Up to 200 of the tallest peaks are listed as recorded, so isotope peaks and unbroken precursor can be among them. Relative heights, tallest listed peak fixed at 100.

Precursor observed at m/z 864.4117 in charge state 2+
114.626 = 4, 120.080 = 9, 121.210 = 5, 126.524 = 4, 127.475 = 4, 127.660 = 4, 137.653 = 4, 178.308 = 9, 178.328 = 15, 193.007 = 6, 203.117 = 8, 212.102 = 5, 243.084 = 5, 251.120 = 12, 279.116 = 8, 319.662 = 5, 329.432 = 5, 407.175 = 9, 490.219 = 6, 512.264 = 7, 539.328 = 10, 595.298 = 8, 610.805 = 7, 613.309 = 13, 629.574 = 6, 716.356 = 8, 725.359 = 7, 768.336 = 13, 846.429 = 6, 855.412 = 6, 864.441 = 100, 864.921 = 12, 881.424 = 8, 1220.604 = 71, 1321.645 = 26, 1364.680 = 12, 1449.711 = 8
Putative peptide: FMQTPLEIYVDDEK, strong
Modified residues: none | Formula: C78H118N16O26S
Assignments: 120.08 F immonium, 251.12 a2, 279.12 b2, 407.18 b3, 610.81 y10++, 716.36 y12-H2O++, 725.36 y12++, 768.34 y6, 855.41 precursor-H2O++, 881.42 y7, 1220.60 y10, 1321.65 y11, 1449.71 y12

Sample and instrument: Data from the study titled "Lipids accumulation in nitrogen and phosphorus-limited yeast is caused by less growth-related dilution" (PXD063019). The study's record names Yarrowia lipolytica and Rhodotorula toruloides. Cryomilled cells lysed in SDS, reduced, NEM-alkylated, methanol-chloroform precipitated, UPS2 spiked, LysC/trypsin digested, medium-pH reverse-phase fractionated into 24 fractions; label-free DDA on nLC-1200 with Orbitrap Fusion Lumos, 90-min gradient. Experimental condition: strain: IFO0880; material: cells; method: label-free data-dependent acquisition, Orbitrap Fusion Lumos. Enzyme: trypsin. Peptides were fragmented with HCD.